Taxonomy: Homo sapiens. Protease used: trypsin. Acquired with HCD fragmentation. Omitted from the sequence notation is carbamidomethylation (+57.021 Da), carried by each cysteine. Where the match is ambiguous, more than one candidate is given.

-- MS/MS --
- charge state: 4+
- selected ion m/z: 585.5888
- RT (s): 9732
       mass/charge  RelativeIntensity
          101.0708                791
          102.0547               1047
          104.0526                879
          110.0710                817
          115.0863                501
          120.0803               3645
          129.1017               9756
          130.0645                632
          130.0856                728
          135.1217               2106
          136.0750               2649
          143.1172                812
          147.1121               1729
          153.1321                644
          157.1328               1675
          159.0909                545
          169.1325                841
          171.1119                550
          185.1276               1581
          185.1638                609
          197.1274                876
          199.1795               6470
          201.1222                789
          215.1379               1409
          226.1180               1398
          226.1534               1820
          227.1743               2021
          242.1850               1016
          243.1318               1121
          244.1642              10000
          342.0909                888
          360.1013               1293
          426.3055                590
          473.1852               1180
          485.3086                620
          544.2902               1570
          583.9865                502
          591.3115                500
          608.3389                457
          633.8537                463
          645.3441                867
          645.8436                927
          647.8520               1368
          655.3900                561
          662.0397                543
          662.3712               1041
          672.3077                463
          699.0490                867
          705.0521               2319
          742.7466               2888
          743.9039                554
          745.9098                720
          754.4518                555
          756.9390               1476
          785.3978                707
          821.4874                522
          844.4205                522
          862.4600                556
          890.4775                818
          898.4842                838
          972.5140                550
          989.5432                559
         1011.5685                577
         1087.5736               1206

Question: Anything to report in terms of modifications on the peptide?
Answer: None.

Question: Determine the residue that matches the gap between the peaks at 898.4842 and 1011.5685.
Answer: Between the peaks lies a gap of 113.0843, matching leucine or isoleucine (L/I), for which the residue mass is 113.0841.

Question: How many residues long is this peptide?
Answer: Number of residues: 20.

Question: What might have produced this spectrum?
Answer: ILEDDLKAIIKPQYVDQIPK (99%)

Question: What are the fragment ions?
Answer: 147.11: y1 | 244.16: y2 | 485.31: y4 | 862.46: y7 | 1087.57: y9 | 544.29: y9^2 | 608.34: y10^2 | 756.94: y13^2 | 662.04: y17^3 | 705.05: y18^3 | 742.75: y19^3 | 227.17: b2 | 898.48: b8 | 1011.57: b9 | 129.10: y1-18 | 130.09: y1-17 | 226.15: y2-18 | 972.51: y8-18 | 199.18: a2 | 157.13: internal AI-28 | 185.13: internal AI | 215.14: internal LE-28 | 226.12: internal PQ | 242.19: internal LK | 243.13: internal LE | 342.09: internal EDD-18 | 360.10: internal EDD | 426.31: internal LKAI | 473.19: internal LEDD | 101.07: imm Q | 102.05: imm E | 136.08: imm Y | 662.37: y17^3 13C